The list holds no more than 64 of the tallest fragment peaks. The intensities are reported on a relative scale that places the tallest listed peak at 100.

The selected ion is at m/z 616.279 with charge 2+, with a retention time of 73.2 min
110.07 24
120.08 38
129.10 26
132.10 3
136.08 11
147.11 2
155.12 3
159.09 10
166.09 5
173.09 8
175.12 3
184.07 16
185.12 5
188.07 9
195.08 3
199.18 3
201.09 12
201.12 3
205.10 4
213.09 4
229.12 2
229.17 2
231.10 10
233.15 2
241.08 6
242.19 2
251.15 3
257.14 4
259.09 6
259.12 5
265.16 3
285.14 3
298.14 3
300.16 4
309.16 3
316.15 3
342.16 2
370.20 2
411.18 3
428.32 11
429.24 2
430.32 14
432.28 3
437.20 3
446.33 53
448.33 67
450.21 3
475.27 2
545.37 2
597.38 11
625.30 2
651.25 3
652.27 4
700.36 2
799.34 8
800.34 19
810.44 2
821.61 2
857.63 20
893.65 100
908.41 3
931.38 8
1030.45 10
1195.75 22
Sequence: EESWHIHFF (fairly high)
Calculated monoisotopic mass: 1230.5458 Da; Explained intensity: 17%; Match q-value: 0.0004; From protein: TBC1 domain family member 9B (TBC1D9B, Q66K14); Order not fixed by the main ion series: S3-W4, H5-I6, H7-F8
Ion assignments:
110.07 24 H immonium
120.08 38 F immonium
129.10 26 unknown
132.10 3 unknown
136.08 11 unknown
147.11 2 unknown
155.12 3 unknown
159.09 10 W immonium
166.09 5 y1
173.09 8 unknown
175.12 3 unknown
184.07 16 unknown
185.12 5 unknown
188.07 9 unknown
195.08 3 unknown
199.18 3 unknown
201.09 12 unknown
201.12 3 unknown
205.10 4 unknown
213.09 4 unknown
229.12 2 unknown
229.17 2 unknown
231.10 10 a2
233.15 2 unknown
241.08 6 b2-H2O
242.19 2 unknown
251.15 3 unknown
257.14 4 unknown
259.09 6 b2
259.12 5 unknown
265.16 3 unknown
285.14 3 unknown
298.14 3 unknown
300.16 4 unknown
309.16 3 unknown
316.15 3 unknown
342.16 2 unknown
370.20 2 unknown
411.18 3 unknown
428.32 11 unknown
429.24 2 unknown
430.32 14 unknown
432.28 3 unknown
437.20 3 unknown
446.33 53 unknown
448.33 67 unknown
450.21 3 y3
475.27 2 unknown
545.37 2 unknown
597.38 11 unknown
625.30 2 unknown
651.25 3 b5-H2O
652.27 4 unknown
700.36 2 y5
799.34 8 unknown
800.34 19 unknown
810.44 2 unknown
821.61 2 unknown
857.63 20 unknown
893.65 100 unknown
908.41 3 unknown
931.38 8 unknown
1030.45 10 unknown
1195.75 22 unknown

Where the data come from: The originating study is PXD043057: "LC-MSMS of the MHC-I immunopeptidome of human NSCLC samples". organism=Homo sapiens. Conditions of this sample: material: lung tumor tissue; clinical group: non-small cell lung carcinoma; extract: MHC class I immunoprecipitation (W6/32), eluted peptides. Which protease was used? None; the peptides were measured undigested. Instrument of acquisition: orbitrap.